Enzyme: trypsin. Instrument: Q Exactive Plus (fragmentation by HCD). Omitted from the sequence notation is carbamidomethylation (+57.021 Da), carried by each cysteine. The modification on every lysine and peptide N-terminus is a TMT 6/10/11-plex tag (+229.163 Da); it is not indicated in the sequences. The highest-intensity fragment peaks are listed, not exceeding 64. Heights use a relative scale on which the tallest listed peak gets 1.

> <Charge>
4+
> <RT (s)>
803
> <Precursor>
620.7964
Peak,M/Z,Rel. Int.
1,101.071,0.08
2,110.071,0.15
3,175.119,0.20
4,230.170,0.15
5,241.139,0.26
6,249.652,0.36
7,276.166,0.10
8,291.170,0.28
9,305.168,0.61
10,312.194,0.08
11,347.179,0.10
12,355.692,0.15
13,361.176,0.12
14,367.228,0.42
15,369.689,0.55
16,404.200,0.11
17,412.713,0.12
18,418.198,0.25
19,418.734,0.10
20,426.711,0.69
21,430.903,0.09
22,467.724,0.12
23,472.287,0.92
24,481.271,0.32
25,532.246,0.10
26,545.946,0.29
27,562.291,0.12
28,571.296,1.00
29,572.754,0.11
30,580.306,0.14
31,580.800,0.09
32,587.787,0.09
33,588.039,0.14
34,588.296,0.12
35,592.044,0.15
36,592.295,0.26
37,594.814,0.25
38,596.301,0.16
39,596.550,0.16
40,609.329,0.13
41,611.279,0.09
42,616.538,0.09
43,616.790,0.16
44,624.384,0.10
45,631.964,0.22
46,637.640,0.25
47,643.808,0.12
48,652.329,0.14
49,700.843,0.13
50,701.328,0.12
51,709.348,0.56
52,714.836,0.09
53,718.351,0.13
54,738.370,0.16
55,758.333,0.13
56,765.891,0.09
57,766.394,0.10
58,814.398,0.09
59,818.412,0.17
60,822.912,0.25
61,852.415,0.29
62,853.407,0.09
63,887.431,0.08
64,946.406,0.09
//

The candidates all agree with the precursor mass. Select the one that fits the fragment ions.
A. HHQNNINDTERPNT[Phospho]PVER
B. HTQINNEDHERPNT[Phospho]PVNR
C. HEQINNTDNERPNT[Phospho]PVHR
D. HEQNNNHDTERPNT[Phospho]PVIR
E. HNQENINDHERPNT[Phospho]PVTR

E.

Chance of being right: 0.99
Interpreted peaks: 175.119 is y1, 276.166 is y2, 472.287 is y4, 643.808 is y10^2, 758.333 is y12^2, 367.228 is b1, 481.271 is b2, 241.139 is b2^2, 609.329 is b3, 305.168 is b3^2, 738.370 is b4, 369.689 is b4^2, 852.415 is b5, 426.711 is b5^2, 594.814 is y10-H3PO4^2, 652.329 is y11-H3PO4^2, 709.348 is y12-H3PO4^2, 765.891 is y13-H3PO4^2, 822.912 is y14-H3PO4^2, 887.431 is y15-H3PO4^2, 361.176 is b4-NH3^2, 418.198 is b5-NH3^2, 596.301 is precursor-H3PO4^4, 616.538 is precursor-NH3^4, 101.071 is Q immonium, 110.071 is H immonium, 230.170 is whole tag, 596.550 is precursor-H3PO4^4 13C, 616.790 is precursor-NH3^4 13C, 766.394 is y13-H3PO4^2 13C